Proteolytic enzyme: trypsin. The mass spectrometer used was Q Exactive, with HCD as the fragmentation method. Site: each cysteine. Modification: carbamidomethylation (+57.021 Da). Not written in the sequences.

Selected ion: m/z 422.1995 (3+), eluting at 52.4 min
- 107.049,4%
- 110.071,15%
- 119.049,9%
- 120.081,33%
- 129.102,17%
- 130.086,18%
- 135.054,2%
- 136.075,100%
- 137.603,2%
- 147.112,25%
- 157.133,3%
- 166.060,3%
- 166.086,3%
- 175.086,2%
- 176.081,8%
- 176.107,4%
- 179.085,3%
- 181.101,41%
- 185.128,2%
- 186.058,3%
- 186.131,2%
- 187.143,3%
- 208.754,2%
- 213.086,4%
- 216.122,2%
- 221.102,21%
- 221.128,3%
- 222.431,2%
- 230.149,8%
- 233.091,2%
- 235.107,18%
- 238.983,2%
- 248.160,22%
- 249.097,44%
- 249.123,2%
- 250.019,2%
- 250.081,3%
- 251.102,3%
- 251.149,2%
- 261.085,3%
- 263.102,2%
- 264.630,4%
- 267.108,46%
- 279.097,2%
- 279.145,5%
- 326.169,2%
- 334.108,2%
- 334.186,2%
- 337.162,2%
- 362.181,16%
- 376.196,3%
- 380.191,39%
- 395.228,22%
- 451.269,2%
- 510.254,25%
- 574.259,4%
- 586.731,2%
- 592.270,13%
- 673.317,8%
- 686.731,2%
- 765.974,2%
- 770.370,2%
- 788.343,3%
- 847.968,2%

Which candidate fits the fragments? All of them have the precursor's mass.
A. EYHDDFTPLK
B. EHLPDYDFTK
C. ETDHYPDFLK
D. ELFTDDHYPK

Final answer: B, EHLPDYDFTK. Matched b and y ions per candidate: 1 for A, 10 for B, 1 for C and 1 for D.

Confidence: confident
Interpreted peaks: 136.075: imm. Y | 267.108: b2 | 249.097: b2-18 | 380.191: b3 | 120.081: imm. F | 510.254: y4 | 147.112: y1 | 395.228: y3 | 248.160: y2 | 235.107: int. DF-28 | 130.086: y1-17 | 129.102: y1-18 | 362.181: b3-18 | 110.071: imm. H | 592.270: b5 | 230.149: y2-18 | 673.317: y5 | 574.259: b5-18 | 213.086: int. PD | 788.343: y6 | 221.128: int. FT-28 | 251.102: int. DY-28 | 326.169: int. LPD | 279.097: int. DY | 337.162: y5(2+) | 249.123: int. FT | 263.102: int. DF | 251.149: int. HL